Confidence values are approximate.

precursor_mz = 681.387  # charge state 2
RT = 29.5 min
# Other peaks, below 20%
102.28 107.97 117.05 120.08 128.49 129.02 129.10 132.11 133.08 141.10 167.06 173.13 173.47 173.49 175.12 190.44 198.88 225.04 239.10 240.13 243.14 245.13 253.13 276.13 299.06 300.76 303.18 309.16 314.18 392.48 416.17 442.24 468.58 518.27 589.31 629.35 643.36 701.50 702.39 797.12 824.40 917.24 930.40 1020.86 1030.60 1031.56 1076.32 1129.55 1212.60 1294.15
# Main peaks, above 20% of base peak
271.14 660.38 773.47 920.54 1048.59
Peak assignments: 120.08 is imm F | 175.12 is y1 | 245.13 is int PF | 276.13 is int QF | 303.18 is y2 | 314.18 is b2 | 442.24 is b3 | 518.27 is int K(gg)QF | 589.31 is b4 | 643.36 is y5-NH3 | 660.38 is y5 | 702.39 is b5 | 773.47 is y6 | 920.54 is y7 | 1048.59 is y8
Matches: {"AK(gg)QFLPFLQR": "99%"}
Modified residues: a diglycine remnant of ubiquitin on K2 | Elemental formula: C64H100N18O15 | Bonds covered: 6 of 9 | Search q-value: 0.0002 | Species: Mus musculus | Neutral mass: 1360.759 Da | Order not fixed by the main ion series: A1-K2, P6-L8

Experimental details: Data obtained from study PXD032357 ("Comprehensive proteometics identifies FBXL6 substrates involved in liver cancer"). Species: Mus musculus. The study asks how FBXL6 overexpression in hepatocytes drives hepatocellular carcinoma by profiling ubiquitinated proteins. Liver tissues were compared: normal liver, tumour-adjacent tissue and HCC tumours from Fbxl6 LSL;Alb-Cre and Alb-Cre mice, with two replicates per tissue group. Proteins were subjected to digestion with trypsin. Fragment spectra were generated by HCD and measured on Orbitrap Fusion.